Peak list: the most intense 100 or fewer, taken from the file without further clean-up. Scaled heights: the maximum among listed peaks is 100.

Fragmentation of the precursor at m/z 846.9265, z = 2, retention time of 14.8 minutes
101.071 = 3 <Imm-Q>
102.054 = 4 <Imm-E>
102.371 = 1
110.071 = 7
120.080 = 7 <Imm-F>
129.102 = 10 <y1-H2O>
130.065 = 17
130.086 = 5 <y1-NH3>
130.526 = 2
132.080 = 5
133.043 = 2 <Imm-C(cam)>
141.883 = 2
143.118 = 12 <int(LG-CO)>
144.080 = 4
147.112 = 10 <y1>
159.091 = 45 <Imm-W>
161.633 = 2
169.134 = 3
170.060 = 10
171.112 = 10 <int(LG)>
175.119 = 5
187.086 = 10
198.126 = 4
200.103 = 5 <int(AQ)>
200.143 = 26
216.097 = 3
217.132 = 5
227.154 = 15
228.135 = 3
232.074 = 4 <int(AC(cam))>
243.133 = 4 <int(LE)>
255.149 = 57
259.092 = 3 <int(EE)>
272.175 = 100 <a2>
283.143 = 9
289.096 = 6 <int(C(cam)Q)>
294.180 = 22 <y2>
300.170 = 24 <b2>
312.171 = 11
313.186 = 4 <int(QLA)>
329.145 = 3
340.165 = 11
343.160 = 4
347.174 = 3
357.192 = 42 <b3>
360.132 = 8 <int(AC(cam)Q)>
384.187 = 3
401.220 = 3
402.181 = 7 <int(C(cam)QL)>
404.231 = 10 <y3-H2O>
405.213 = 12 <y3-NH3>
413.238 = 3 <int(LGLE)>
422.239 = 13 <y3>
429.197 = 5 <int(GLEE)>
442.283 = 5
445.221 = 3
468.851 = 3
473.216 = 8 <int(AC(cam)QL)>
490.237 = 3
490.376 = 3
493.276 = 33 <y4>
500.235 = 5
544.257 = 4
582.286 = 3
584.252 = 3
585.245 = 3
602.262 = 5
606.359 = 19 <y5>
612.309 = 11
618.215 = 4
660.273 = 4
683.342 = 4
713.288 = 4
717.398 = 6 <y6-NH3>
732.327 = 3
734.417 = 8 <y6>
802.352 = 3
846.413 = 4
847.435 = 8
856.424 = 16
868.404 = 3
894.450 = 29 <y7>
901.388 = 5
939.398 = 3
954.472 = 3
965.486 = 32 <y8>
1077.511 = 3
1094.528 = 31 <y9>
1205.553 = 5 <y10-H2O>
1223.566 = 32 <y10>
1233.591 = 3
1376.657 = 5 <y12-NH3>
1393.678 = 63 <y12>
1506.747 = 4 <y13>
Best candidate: WLGLEEAC(cam)QLAQFK - high
Mods: carbamidomethylation on C8
Molecular formula: C77H117N19O22S
Error: +2.5 ppm
Order taken from the database: none

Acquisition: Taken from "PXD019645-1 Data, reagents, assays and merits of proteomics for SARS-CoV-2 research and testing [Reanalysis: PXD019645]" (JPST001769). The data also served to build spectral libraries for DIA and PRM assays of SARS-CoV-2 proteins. For digestion, trypsin was used. MS used: Orbitrap Fusion Lumos.